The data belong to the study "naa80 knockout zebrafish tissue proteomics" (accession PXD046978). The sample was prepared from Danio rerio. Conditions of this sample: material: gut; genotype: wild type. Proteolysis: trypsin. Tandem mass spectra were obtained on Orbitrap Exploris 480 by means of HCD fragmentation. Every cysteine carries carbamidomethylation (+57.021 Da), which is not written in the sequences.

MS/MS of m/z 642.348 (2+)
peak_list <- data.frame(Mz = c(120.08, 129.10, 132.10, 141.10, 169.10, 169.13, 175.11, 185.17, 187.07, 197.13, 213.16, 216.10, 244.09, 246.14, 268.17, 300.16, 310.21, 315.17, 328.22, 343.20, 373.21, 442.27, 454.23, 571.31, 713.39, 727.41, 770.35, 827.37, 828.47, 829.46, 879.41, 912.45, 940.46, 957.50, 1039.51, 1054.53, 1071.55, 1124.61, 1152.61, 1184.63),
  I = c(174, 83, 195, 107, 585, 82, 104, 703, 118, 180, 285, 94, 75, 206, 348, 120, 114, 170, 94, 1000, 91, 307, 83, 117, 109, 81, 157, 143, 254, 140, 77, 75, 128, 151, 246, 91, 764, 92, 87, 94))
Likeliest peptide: VLNETRPGDGIL (0.90)
Molecular formula: C55H94N16O19; Intensity explained: 42%; Cleavages seen: 8 of 11; Species: Danio rerio; Precursor neutral mass: 1282.681 Da
Fragment assignments: 132.10 y1; 571.31 y6; 727.41 y7; 828.47 y8; 957.50 y9; 1071.55 y10; 1184.63 y11; 213.16 b2; 713.39 b6; 1039.51 b10; 1152.61 b11; 1054.53 y10-NH3; 185.17 a2; 1124.61 a11; 216.10 int. NE-CO; 244.09 int. NE